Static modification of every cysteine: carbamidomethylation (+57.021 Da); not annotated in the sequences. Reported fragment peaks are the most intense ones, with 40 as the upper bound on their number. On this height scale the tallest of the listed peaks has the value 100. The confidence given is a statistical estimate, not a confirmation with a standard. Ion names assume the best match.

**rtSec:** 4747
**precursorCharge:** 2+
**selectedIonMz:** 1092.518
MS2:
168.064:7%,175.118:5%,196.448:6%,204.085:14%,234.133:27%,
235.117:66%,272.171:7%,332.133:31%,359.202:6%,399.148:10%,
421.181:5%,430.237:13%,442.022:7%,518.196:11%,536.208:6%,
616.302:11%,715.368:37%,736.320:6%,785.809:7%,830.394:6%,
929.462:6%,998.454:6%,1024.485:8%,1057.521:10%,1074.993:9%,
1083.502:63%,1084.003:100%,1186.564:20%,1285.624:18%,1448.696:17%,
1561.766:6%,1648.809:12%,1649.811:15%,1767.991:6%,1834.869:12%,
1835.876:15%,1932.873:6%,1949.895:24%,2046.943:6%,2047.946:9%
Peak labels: 175.118 y1, 235.117 b2, 272.171 y2, 332.133 b3-H2O, 359.202 y3, 399.148 int PDAD, 421.181 b4, 430.237 y4, 518.196 b5-H2O, 536.208 b5, 616.302 y6, 715.368 y7, 736.320 b7, 830.394 y8, 929.462 y9, 998.454 b9, 1057.521 y10, 1083.502 parent-H2O^2, 1084.003 parent-NH3^2, 1186.564 y11, 1285.624 y12, 1448.696 y13, 1561.766 y14, 1648.809 y15, 1649.811 y15 isotope, 1834.869 y17, 1835.876 y17 isotope, 1932.873 y18-NH3, 1949.895 y18, 2046.943 y19, 2047.946 y19 isotope
Match: HPDADSLYVEQVDVGEASPR
Probability correct: 0.99
Not ruled out: none found
Elemental formula: C93H142N26O35
Explained intensity: 86%
Backbone bonds with an ion: 18 of 19
Observed mass: 2183.021 Da
Order taken from the database: G15-E16

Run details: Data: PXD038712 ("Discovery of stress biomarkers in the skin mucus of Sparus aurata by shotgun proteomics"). The sample material stems from Sparus aurata. The sample: material: skin mucus; treatment: hypoxia. Enzyme used for proteolysis: trypsin. Instrument used: Q Exactive.